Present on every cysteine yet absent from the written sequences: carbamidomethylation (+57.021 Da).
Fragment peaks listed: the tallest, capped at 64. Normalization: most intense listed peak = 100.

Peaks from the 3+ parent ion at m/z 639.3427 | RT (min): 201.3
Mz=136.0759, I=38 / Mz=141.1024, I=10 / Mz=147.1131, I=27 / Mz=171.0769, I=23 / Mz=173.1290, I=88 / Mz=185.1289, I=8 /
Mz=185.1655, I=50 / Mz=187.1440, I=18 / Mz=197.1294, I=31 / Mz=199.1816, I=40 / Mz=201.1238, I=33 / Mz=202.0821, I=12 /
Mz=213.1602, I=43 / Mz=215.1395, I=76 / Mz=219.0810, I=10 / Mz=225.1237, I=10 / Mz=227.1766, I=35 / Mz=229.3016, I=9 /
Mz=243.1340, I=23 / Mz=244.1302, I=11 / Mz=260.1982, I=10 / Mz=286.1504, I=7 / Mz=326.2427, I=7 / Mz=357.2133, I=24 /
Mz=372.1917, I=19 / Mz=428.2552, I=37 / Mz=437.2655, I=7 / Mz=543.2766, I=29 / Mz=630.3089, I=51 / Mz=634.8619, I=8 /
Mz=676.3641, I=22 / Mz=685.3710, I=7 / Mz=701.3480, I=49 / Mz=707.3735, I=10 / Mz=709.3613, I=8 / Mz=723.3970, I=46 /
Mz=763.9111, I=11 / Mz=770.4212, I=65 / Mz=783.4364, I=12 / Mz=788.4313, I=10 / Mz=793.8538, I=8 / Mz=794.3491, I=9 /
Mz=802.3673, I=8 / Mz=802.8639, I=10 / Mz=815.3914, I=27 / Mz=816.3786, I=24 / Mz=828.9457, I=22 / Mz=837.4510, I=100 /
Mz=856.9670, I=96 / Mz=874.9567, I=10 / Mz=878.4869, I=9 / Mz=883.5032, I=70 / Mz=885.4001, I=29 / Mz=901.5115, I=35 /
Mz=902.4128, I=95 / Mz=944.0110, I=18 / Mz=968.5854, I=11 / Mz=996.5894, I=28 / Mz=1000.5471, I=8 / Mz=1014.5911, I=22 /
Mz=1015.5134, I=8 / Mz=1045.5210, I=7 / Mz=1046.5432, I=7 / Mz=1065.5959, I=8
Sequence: EIFLRELISNASDALD(-18.01)K
Match probability: 0.90
Modifications: dehydration on D16
Elemental formula: C85H138N22O28
Monoisotopic mass: 1915.0051 Da
Error: +0.6 ppm
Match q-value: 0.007
Residues the ladder does not order: E1-I2, R5-E6
What each peak is: 837.4510 -> y15++ | 902.4128 -> y9 | 173.1290 -> internal IS-CO | 215.1395 -> a2 | 883.5032 -> b7-H2O | 770.4212 -> b6-H2O | 630.3089 -> y6 | 701.3480 -> y7 | 199.1816 -> internal LI-CO | 428.2552 -> y4 | 901.5115 -> b7 | 227.1766 -> internal LI | 201.1238 -> internal IS | 543.2766 -> y5 | 885.4001 -> y9-NH3 | 996.5894 -> b8-H2O | 147.1131 -> y1 | 815.3914 -> y8 | 357.2133 -> y3 | 243.1340 -> b2 | 828.9457 -> y15-NH3++ | 1014.5911 -> b8 | 372.1917 -> b3-H2O | 202.0821 -> internal SN | 763.9111 -> y14++ | 244.1302 -> y2 | 707.3735 -> y13++ | 225.1237 -> b2-H2O | 788.4313 -> b6 | 185.1289 -> internal AL | 1015.5134 -> y10 | 634.8619 -> b11-H2O++ | 286.1504 -> internal RE

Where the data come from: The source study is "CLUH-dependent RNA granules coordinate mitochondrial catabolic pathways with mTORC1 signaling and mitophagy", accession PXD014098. The sample is from Mus musculus. The digesting enzyme was trypsin. Setup: Q Exactive, HCD.